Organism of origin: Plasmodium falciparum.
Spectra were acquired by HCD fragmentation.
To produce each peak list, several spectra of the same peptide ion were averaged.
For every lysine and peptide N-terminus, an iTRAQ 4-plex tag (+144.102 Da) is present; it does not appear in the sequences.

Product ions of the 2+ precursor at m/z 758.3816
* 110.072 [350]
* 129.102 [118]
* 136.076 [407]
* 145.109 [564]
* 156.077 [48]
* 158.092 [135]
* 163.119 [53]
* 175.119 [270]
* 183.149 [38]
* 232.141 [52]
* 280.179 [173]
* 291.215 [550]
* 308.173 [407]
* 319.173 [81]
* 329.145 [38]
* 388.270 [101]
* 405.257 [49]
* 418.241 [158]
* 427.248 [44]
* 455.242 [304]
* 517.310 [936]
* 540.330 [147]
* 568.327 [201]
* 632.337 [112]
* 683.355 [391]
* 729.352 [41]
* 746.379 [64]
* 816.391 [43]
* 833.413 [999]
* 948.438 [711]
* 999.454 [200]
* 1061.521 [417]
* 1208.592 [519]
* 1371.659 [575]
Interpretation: YFIDSNDVVSGR
Estimated probability: 99%
Could also be: nothing close
PTMs: only the fixed ones; Monoisotopic mass: 1514.7487 Da; Cleavages seen: 11 of 11; Protein match: Protein DOP1 homolog PFC0245c (PFC0245c, O97239); Protein positions: 883-894; Taxon: Plasmodium falciparum; Residues whose order the peaks leave open: none
Explained peaks:
* 110.072 [350] ?
* 129.102 [118] ?
* 136.076 [407] immonium Y
* 145.109 [564] tag ion
* 156.077 [48] ?
* 158.092 [135] y(1)-NH3
* 163.119 [53] ?
* 175.119 [270] y(1)
* 183.149 [38] ?
* 232.141 [52] y(2)
* 280.179 [173] a(1)
* 291.215 [550] ?
* 308.173 [407] b(1)
* 319.173 [81] y(3)
* 329.145 [38] int NDV
* 388.270 [101] ?
* 405.257 [49] ?
* 418.241 [158] y(4)
* 427.248 [44] a(2)
* 455.242 [304] b(2)
* 517.310 [936] y(5)
* 540.330 [147] a(3)
* 568.327 [201] b(3)
* 632.337 [112] y(6)
* 683.355 [391] b(4)
* 729.352 [41] y(7)-NH3
* 746.379 [64] y(7)
* 816.391 [43] y(8)-NH3
* 833.413 [999] y(8)
* 948.438 [711] y(9)
* 999.454 [200] b(7)
* 1061.521 [417] y(10)
* 1208.592 [519] y(11)
* 1371.659 [575] ?